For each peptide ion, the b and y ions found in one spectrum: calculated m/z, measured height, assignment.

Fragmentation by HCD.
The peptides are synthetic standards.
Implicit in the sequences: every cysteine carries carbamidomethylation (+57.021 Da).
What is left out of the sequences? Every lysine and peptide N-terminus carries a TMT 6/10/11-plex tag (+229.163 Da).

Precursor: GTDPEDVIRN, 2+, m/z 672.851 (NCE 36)
133.061,2 "y1"
287.192,3 "b1"
289.162,2 "y2"
388.239,3 "b2"
402.246,2 "y3"
501.314,25 "y4"
503.266,100 "b3"
600.319,2 "b4"
606.825,11 "b9++"
616.341,31 "y5"
729.362,7 "b5"
842.437,49 "y7"
844.389,28 "b6"
943.457,8 "b7"
1056.541,2 "b8"
1058.511,1 "y9"

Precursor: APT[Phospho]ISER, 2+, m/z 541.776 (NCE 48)
175.119,100 "y1"
301.207,93 "b1"
304.162,9 "y2"
391.194,11 "y3"
398.260,5 "b2"
504.278,16 "y4"

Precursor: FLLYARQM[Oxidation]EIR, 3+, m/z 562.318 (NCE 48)
175.119,100 "y1"
288.203,92 "y2"
377.239,85 "b1"
417.246,12 "y3"
490.323,98 "b2"
497.308,26 "b6++"
561.337,8 "b7++"
603.407,71 "b3"
699.376,2 "b9++"
766.470,22 "b4"
837.507,9 "b5"

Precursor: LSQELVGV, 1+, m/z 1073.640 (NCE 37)
175.108,1 "y2"
343.254,34 "b1"
430.286,24 "b2"
558.345,31 "b3"
687.387,100 "b4"
800.472,46 "b5"
899.540,11 "b6"
956.561,4 "b7"

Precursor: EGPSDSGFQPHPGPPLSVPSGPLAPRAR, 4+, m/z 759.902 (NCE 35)
175.119,6 "y1"
359.213,6 "b1"
390.746,3 "y7++"
416.234,2 "b2"
419.256,3 "y8++"
499.310,3 "y4"
505.632,9 "y15+++"
511.299,20 "y10++"
556.990,3 "y17+++"
560.833,1 "y11++"
570.347,1 "y5"
600.319,2 "b4"
604.349,3 "y12++"
635.027,1 "y19+++"
660.891,1 "y13++"
684.823,7 "b11++"
709.417,9 "y14++"
715.346,14 "b5"
757.944,16 "y15++"
761.860,7 "b13++"
774.754,2 "y23+++"
780.484,2 "y7"
786.454,14 "y16++"
802.378,4 "b6"
810.386,1 "b14++"
834.981,100 "y17++"
837.505,1 "y8"
859.399,21 "b7"
874.458,1 "y26+++"
893.465,2 "y27+++"
903.510,3 "y18++"
915.455,3 "b16++"
924.537,3 "y9"
952.037,13 "y19++"
958.971,6 "b17++"
1006.468,17 "b8"
1008.505,5 "b18++"
1021.590,14 "y10"
1129.058,1 "b21++"
1134.526,34 "b9"
1161.627,1 "y23++"
1207.691,2 "y12"
1368.638,6 "b11"

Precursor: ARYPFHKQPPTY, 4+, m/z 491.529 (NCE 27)
182.081,7 "y1"
380.182,4 "y3"
432.750,1 "b5++"
453.608,9 "b7+++"
477.234,19 "y4"
496.294,100 "b8+++"
501.280,2 "b6++"
528.645,7 "b9+++"
594.679,26 "b11+++"
743.938,1 "b8++"

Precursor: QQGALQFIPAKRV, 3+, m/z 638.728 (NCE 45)
120.081,46 "F immonium"
274.187,5 "y2"
358.229,46 "b1"
400.271,10 "y5++"
456.813,4 "y6++"
486.287,19 "b2"
530.347,4 "y7++"
543.309,40 "b3"
614.346,100 "b4"
702.482,5 "y4"
727.430,53 "b5"
799.535,52 "y5"
855.489,54 "b6"
912.619,9 "y6"
1002.557,13 "b7"
1059.688,12 "y7"
1115.641,5 "b8"
1187.746,8 "y8"
1300.830,5 "y9"
1428.889,4 "y11"

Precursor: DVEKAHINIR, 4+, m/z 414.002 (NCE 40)
175.119,37 "y1"
288.203,12 "y2"
326.698,12 "y5++"
345.197,32 "b1"
360.900,1 "y7+++"
362.217,2 "y6++"
380.226,3 "b6+++"
402.246,54 "y3"
436.936,2 "y9+++"
444.266,27 "b2"
455.935,1 "b8+++"
465.787,100 "b4++"
493.629,1 "b9+++"
501.305,71 "b5++"
515.330,52 "y4"
540.846,3 "y7++"
569.835,12 "b6++"
573.308,16 "b3"
605.367,2 "y8++"
652.389,10 "y5"
723.426,4 "y6"

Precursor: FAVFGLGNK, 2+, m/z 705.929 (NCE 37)
376.276,24 "y1"
377.239,54 "b1"
448.276,80 "b2"
490.319,12 "y2"
547.340,100 "y3"
660.424,12 "y4"
694.413,20 "b4"
717.446,36 "y5"
751.434,19 "b5"
864.518,46 "b6"
921.540,4 "b7"
963.582,12 "y7"
1034.620,15 "y8"

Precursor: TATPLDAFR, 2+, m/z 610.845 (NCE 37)
175.119,48 "y1"
322.187,4 "y2"
331.218,19 "b1"
393.224,100 "y3"
402.255,23 "b2"
503.303,57 "b3"
508.251,4 "y4"
621.336,1 "y5"
713.440,9 "b5"
718.388,18 "y6"
819.436,7 "y7"
828.466,62 "b6"
890.473,16 "y8"
899.504,19 "b7"

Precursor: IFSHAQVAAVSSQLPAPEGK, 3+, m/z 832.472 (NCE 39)
330.200,24 "y4++"
343.254,5 "b1"
357.710,18 "b4++"
365.718,2 "y5++"
376.276,9 "y1"
393.229,23 "b5++"
414.245,2 "y6++"
433.297,31 "y2"
457.258,100 "b6++"
490.323,4 "b2"
506.793,61 "b7++"
542.311,75 "b8++"
562.340,10 "y3"
577.355,8 "b3"
577.830,63 "b9++"
578.332,35 "y9++"
627.364,9 "b10++"
659.393,62 "y4"
670.880,4 "b11++"
671.382,3 "y11++"
714.414,13 "b4"
730.430,11 "y5"
785.451,13 "b5"
827.482,60 "y6"
913.509,10 "b6"
940.567,5 "y7"
1012.578,6 "b7"
1083.615,5 "b8"
1154.652,4 "b9"
1155.657,3 "y9"
1242.689,1 "y10"
1253.720,1 "b10"

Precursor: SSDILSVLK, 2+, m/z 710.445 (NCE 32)
317.202,16 "b1"
376.276,47 "y1"
404.234,8 "b2"
489.360,37 "y2"
519.261,100 "b3"
588.428,16 "y3"
632.345,34 "b4"
675.460,41 "y4"
745.429,32 "b5"
788.544,31 "y5"
832.461,22 "b6"
901.628,43 "y6"
931.530,18 "b7"
1016.655,7 "y7"
1044.614,18 "b8"
1103.687,9 "y8"

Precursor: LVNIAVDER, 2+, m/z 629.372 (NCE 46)
175.119,64 "y1"
304.162,100 "y2"
343.254,44 "b1"
419.188,3 "y3"
442.323,24 "b2"
518.257,1 "y4"
556.366,60 "b3"
589.294,3 "y5"
669.450,16 "b4"
702.378,1 "y6"
740.487,8 "b5"
816.421,2 "y7"
915.489,2 "y8"
954.582,1 "b7"

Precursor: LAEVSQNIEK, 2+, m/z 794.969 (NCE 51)
343.254,100 "b1"
376.276,20 "y1"
414.291,70 "b2"
505.318,8 "y2"
543.334,78 "b3"
618.402,2 "y3"
642.402,13 "b4"
729.434,6 "b5"
857.493,2 "b6"
971.536,1 "b7"